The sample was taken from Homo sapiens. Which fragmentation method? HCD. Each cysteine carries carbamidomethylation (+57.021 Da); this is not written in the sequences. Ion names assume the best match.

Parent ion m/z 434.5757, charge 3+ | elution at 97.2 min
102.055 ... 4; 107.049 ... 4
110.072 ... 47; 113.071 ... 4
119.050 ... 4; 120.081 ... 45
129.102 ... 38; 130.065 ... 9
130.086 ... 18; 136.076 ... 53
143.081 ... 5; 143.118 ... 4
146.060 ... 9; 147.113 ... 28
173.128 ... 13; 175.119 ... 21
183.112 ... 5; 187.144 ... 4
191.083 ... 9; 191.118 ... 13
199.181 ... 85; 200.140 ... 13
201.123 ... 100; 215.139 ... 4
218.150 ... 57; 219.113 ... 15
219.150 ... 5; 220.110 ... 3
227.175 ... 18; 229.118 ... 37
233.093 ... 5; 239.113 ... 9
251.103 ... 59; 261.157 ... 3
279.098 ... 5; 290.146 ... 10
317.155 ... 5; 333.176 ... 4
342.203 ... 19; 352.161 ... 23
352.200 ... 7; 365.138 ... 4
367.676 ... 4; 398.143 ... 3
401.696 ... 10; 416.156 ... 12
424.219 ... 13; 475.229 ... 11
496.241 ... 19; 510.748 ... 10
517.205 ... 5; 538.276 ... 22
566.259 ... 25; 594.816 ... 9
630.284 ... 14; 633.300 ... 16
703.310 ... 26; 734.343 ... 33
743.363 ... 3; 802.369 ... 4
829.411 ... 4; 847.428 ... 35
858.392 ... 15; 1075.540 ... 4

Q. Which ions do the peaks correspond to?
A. 147.113 is y_1 +K, 218.150 is y_2 +A, 333.176 is y_3 +D, 496.241 is y_4 +Y, 633.300 is y_5 +H, 317.155 is y_5++, 734.343 is y_6 +T, 367.676 is y_6++, 847.428 is y_7 +L, 424.219 is y_7++, 1075.540 is y_9 +DI, 538.276 is y_9++, 594.816 is y_10++ +I, 227.175 is b_2 +II, 342.203 is b_3 +D, 129.102 is y_1-H2O, 130.086 is y_1-NH3, 200.140 is y_2-H2O, 201.123 is y_2-NH3, 829.411 is y_7-H2O, 199.181 is a_2, 187.144 is internal-LT-CO, 215.139 is internal-LT, 229.118 is internal-ID, 239.113 is internal-TH, 251.103 is internal-YD-CO, 279.098 is internal-YD, 352.200 is internal-LTH, 416.156 is internal-HYD, 517.205 is internal-THYD, 110.072 is imm. H, 136.076 is imm. Y

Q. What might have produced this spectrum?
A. {"IIDILTHYDAK": "confident"}